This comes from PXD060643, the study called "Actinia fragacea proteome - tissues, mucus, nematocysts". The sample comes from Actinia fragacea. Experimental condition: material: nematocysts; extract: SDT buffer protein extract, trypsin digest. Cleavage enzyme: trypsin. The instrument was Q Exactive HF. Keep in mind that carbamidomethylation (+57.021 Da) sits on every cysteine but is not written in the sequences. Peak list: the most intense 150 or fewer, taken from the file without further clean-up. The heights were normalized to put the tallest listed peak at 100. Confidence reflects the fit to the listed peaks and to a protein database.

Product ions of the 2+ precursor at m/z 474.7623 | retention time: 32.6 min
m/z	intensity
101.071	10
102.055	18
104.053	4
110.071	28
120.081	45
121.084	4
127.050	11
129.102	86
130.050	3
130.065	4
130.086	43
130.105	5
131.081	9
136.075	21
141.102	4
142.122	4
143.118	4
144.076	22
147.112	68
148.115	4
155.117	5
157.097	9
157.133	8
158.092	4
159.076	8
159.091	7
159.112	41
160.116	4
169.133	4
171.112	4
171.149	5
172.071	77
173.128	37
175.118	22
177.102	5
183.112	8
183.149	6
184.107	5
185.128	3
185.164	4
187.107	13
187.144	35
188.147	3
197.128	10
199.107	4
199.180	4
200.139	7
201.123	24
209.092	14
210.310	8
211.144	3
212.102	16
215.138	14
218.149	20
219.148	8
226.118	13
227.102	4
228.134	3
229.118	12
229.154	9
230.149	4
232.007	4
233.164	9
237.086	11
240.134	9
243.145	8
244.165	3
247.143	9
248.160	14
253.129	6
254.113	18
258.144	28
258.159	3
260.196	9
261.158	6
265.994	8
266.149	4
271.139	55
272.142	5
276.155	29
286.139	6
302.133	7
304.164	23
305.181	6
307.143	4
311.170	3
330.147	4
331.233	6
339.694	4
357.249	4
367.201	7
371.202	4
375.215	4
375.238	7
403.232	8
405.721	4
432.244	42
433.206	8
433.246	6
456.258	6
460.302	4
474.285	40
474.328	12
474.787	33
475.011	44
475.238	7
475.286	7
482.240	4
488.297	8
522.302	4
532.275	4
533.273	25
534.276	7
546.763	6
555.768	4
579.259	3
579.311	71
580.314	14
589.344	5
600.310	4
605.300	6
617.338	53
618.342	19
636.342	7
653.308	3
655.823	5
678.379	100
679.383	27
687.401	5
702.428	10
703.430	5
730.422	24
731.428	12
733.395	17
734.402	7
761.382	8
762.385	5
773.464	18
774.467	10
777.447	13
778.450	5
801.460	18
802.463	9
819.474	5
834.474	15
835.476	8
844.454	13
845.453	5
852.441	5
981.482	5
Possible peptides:
1. NGVVFGVEK (0.99)
Molecular formula: C43H69N11O13
Precursor mass error: +2.5 ppm
Bonds covered: 7 of 8
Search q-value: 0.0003
Protein: Proteasome subunit alpha type (LOC116300544, A0A6P8IEI2)
Precursor neutral mass: 947.510 Da
Residues whose order the peaks leave open: G6-V7
Explained peaks: immonium E (102.055) | immonium F (120.081) | immonium F 13C (121.084) | y1-H2O (129.102) | y1-NH3 (130.086) | a2 (144.076) | y1 (147.112) | y1 13C (148.115) | b2 (172.071) | a3 (243.145) | b3-H2O (253.129) | b3-NH3 (254.113) | y2-H2O (258.144) | b3 (271.139) | b3 13C (272.142) | y2 (276.155) | GVE internal (286.139) | VFG internal (304.164) | y6++ (339.694) | GVVF internal (403.232) | y4 (432.244) | FGVE internal (433.206) | y4 13C (433.246) | y5 (579.311) | y5 13C (580.314) | y6 (678.379) | y6 13C (679.383) | y7 (777.447) | y7 13C (778.450) | y8 (834.474) | y8 13C (835.476)